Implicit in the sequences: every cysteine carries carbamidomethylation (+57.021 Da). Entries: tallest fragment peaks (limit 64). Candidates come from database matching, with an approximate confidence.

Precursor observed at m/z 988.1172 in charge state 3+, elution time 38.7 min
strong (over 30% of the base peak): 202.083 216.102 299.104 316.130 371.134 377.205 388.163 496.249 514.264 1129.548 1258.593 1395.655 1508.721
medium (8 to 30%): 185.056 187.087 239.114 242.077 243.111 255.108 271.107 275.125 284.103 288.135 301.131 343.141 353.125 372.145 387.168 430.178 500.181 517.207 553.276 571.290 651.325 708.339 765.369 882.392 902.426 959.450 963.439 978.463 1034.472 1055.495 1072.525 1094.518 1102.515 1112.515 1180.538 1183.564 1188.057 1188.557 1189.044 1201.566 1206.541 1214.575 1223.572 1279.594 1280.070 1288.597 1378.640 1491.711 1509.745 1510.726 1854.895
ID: no confident match
Measured neutral mass: 2961.330 Da

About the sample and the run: Digestion enzyme: trypsin. Mass spectrometer: Q Exactive. Fragmentation method: HCD.